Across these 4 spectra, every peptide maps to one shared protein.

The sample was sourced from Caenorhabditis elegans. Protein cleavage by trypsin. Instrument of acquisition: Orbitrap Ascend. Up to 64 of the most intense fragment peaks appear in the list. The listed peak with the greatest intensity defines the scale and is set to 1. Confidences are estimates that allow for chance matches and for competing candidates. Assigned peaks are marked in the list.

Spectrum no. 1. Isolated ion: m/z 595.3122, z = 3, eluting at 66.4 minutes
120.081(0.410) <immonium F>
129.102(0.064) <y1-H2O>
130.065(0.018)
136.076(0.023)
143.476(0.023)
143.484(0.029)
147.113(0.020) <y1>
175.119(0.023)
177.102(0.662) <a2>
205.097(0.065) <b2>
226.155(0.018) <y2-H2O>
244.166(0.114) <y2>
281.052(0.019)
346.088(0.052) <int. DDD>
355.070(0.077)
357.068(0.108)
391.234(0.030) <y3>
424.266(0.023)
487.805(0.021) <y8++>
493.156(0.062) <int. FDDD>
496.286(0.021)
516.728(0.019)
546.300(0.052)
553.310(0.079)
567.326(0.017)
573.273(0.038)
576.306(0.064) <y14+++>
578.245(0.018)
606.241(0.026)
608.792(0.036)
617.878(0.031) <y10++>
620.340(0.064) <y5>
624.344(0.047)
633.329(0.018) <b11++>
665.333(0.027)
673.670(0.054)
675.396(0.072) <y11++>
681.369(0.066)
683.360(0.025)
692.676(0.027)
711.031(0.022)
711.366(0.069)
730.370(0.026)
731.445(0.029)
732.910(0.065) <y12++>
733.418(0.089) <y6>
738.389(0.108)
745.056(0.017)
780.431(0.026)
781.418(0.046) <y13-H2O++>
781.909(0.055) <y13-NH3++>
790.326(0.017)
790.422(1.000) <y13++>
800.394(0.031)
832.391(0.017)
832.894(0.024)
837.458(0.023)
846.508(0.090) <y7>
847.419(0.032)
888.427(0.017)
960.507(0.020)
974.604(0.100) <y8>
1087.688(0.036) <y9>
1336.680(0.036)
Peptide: GFDDDFIKLLTQFPK 99%

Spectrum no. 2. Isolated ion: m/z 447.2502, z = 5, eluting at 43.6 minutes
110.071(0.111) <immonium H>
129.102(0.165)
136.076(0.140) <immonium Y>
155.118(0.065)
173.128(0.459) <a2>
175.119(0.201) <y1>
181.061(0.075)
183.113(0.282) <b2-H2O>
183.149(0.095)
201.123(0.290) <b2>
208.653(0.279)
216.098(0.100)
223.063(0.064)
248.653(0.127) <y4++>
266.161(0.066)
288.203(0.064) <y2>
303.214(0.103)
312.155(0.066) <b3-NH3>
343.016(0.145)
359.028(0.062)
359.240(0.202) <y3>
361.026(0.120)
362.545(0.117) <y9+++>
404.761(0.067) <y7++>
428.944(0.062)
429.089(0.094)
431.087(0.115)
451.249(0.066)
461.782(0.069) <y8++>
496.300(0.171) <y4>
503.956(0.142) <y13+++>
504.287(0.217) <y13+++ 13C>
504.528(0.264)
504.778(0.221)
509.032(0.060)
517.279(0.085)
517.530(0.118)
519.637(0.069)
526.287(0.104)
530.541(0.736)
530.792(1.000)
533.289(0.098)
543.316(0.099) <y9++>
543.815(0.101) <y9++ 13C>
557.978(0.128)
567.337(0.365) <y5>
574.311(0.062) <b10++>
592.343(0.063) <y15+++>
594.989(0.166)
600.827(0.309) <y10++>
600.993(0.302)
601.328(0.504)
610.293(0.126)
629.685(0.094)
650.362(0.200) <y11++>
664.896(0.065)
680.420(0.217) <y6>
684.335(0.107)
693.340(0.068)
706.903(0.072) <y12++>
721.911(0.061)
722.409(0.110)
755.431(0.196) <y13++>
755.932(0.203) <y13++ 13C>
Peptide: LSQEHKPLVDYNKLAHALR 99%

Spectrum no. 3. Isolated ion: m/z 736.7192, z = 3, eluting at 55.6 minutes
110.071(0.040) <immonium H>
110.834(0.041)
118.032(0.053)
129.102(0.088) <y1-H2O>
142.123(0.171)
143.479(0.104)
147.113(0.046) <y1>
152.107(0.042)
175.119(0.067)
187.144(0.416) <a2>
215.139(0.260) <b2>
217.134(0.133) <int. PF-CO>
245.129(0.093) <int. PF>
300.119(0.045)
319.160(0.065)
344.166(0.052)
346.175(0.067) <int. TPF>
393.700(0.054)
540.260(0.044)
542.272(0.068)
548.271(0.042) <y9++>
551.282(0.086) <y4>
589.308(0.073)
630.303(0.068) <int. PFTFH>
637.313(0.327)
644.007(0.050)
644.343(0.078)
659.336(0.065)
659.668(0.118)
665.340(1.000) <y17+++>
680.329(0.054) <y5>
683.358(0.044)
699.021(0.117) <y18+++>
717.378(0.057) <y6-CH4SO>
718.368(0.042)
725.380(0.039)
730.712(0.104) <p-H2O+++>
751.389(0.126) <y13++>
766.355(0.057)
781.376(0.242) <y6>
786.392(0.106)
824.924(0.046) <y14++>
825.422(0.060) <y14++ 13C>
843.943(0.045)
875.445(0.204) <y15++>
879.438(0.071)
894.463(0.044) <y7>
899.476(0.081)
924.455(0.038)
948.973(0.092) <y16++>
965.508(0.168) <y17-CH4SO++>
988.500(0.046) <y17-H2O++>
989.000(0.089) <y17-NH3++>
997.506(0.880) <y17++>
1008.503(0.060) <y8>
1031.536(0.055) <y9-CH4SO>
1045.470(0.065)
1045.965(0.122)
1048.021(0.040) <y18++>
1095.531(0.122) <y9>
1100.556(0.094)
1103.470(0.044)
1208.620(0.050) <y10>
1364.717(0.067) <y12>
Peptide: ITPFTFHGVISNITEM[Oxidation]KEK 99%

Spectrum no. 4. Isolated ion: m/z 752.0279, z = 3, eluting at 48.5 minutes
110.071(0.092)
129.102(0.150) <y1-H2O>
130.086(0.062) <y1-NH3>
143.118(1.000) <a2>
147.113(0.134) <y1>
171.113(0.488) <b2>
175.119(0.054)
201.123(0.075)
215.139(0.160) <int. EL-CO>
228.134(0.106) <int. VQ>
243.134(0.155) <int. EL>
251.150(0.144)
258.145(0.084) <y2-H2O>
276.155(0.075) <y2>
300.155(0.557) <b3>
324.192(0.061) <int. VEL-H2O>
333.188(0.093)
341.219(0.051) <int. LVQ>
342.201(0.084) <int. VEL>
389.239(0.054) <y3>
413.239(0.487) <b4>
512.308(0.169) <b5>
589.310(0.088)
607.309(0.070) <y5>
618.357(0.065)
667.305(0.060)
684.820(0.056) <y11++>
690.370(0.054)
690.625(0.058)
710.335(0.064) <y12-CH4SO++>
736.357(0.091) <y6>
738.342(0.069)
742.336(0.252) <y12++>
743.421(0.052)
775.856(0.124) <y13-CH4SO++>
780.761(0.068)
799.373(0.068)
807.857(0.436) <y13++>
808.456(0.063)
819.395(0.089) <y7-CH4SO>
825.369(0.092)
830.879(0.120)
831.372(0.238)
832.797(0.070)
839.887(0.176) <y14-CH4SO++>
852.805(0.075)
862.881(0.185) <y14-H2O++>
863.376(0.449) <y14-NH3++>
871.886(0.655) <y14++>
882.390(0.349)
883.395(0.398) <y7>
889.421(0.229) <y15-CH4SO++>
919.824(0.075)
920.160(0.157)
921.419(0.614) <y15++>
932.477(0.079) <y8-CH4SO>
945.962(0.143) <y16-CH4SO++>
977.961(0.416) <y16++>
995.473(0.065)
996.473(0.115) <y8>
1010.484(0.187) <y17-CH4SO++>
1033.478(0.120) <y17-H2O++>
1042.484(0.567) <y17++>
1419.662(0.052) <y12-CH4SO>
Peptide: AVELVQMDEDKLM[Oxidation]EAM[Oxidation]IEK 99%

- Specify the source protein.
  Zinc finger protein sdc-3 (sdc-3, P34706).